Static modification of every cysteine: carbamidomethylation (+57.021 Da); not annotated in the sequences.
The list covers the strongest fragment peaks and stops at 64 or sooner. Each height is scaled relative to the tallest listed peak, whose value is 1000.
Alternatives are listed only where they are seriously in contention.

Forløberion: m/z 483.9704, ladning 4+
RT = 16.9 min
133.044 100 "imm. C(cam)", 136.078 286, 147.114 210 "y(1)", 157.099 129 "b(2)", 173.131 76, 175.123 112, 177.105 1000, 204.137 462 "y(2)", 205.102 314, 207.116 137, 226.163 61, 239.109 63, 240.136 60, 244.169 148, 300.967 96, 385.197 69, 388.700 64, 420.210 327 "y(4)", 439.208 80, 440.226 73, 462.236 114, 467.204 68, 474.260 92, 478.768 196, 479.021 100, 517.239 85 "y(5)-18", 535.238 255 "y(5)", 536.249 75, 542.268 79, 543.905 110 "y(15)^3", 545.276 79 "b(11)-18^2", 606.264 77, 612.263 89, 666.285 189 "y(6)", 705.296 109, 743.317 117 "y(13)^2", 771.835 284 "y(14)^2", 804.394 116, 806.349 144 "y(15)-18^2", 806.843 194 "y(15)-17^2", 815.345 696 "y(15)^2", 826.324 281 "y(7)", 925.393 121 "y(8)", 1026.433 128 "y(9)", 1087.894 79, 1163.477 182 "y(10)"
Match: VGFSGGQHHTVCMDSEGK (0.99)
Formula: C79H121N25O28S2 | Backbone bonds with an ion: 13 of 17 | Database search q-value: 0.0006 | From protein: Regulator of chromosome condensation (RCC1, P18754) | Residues: 297-314 | Observed mass: 1931.852 Da | Peptide ends: one end was not made by the enzyme | Residues whose order the peaks leave open: V1-G2, G6-H8, S15-E16

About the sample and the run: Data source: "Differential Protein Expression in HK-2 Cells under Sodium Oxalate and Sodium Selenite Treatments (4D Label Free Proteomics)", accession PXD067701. Biological source: Homo sapiens. Conditions of this sample: strain: HK-2; material: cells. The proteins were cleaved with trypsin. Tandem mass spectra were obtained on Q Exactive by means of HCD fragmentation.